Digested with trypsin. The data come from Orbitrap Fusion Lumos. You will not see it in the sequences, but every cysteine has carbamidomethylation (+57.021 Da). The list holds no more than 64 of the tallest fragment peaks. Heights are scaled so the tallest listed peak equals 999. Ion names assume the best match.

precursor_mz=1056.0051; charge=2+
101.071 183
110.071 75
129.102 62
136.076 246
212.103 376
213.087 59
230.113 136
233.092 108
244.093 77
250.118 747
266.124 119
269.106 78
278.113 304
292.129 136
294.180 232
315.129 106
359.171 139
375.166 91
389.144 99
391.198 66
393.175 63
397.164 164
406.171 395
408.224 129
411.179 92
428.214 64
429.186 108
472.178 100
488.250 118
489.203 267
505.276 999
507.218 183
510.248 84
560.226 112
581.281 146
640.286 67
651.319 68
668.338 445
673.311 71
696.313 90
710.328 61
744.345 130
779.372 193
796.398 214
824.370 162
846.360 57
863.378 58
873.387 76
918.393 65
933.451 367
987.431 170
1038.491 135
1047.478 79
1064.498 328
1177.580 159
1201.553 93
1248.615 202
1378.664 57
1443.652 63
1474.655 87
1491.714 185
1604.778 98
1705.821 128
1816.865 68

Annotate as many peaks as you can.
- 505.276: y4
- 250.118: a2
- 668.338: y5
- 406.171: b3
- 212.103: internal PN
- 933.451: y7
- 1064.498: y8
- 278.113: b2
- 489.203: b4-H2O
- 136.076: Y immonium
- 294.180: y2
- 796.398: y6
- 1248.615: y10
- 779.372: y6-NH3
- 1491.714: y12
- 507.218: b4
- 101.071: Q immonium
- 397.164: internal MHQ
- 1177.580: y9
- 359.171: internal PNF
- 230.113: internal QT
- 292.129: internal YQ
- 408.224: y3
- 1705.821: y14
- 266.124: internal HQ
- 488.250: y4-NH3
- 560.226: internal MHQY
- 429.186: internal HQY
- 315.129: internal NEA
- 389.144: b3-NH3
- 1604.778: y13
- 375.166: internal YPN
- 1474.655: y12-NH3
- 510.248: internal IMHQ
- 1047.478: precursor-NH3++
- 269.106: internal MH
- 244.093: internal NE
- 110.071: H immonium
- 651.319: y5-NH3
- 1816.865: y15-NH3
- 391.198: y3-NH3
- 428.214: internal LNEA
- 1443.652: b12
- 393.175: internal YQT
- 129.102: y1-H2O
- 863.378: b7
- 846.360: b7-NH3

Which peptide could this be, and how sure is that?
1) NYQTLNEAIMHQYPNFK, near certain, 99%

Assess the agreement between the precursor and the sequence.
The m/z should be 1056.0044 in theory, so the error is +0.7 ppm.

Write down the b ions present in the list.
b2, b3, b4, b7 and b12.

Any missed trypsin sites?
Missed cleavages: none.

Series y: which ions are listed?
y2, y3, y4, y5, y6, y7, y8, y9, y10, y12, y13 and y14.